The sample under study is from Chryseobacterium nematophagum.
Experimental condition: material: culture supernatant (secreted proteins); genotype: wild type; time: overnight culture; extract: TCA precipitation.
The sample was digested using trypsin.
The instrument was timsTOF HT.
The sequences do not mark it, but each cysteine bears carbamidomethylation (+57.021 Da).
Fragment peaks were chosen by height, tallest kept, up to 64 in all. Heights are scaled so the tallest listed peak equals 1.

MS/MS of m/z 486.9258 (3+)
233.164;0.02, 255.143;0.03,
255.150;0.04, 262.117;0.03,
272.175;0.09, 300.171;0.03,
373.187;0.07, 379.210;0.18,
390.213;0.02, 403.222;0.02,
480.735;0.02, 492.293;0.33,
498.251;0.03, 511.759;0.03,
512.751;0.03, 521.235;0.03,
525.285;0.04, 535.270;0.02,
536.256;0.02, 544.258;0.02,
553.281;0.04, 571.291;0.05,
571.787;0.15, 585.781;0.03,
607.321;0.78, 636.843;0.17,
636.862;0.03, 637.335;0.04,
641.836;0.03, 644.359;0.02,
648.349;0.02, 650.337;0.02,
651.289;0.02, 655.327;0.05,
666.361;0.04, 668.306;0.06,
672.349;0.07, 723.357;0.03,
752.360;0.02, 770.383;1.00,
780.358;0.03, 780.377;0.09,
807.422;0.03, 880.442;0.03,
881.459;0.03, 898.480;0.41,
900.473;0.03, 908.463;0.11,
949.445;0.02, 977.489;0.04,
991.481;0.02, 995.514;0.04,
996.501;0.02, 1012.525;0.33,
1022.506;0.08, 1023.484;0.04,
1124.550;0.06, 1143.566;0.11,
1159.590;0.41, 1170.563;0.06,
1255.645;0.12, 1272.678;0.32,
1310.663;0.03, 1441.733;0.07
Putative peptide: WLFNKYDLFGR
Conf.: near certain, 99%
PTMs: none; Formula: C72H99N17O16; Precursor mass error: +6.8 ppm; Intensity explained: 74%; Bond coverage: 8 of 10; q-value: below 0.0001; Order not fixed by the main ion series: F9-R11
Labelled peaks:
233.164;0.02 = ?, 255.143;0.03 = ?,
255.150;0.04 = ?, 262.117;0.03 = int(FN),
272.175;0.09 = a2, 300.171;0.03 = b2,
373.187;0.07 = ?, 379.210;0.18 = y3,
390.213;0.02 = int(FNK), 403.222;0.02 = ?,
480.735;0.02 = ?, 492.293;0.33 = y4,
498.251;0.03 = y8-NH3++, 511.759;0.03 = ?,
512.751;0.03 = ?, 521.235;0.03 = int(NKYD),
525.285;0.04 = ?, 535.270;0.02 = ?,
536.256;0.02 = ?, 544.258;0.02 = b4-NH3,
553.281;0.04 = int(FNKY), 571.291;0.05 = y9-H2O++,
571.787;0.15 = y9-NH3++, 585.781;0.03 = ?,
607.321;0.78 = y5, 636.843;0.17 = y10++,
636.862;0.03 = ?, 637.335;0.04 = ?,
641.836;0.03 = ?, 644.359;0.02 = ?,
648.349;0.02 = ?, 650.337;0.02 = ?,
651.289;0.02 = ?, 655.327;0.05 = ?,
666.361;0.04 = ?, 668.306;0.06 = ?,
672.349;0.07 = b5-NH3, 723.357;0.03 = ?,
752.360;0.02 = ?, 770.383;1.00 = y6,
780.358;0.03 = ?, 780.377;0.09 = ?,
807.422;0.03 = ?, 880.442;0.03 = ?,
881.459;0.03 = y7-NH3, 898.480;0.41 = y7,
900.473;0.03 = ?, 908.463;0.11 = ?,
949.445;0.02 = ?, 977.489;0.04 = ?,
991.481;0.02 = ?, 995.514;0.04 = ?,
996.501;0.02 = ?, 1012.525;0.33 = y8,
1022.506;0.08 = ?, 1023.484;0.04 = ?,
1124.550;0.06 = ?, 1143.566;0.11 = ?,
1159.590;0.41 = y9, 1170.563;0.06 = ?,
1255.645;0.12 = y10-NH3, 1272.678;0.32 = y10,
1310.663;0.03 = ?, 1441.733;0.07 = ?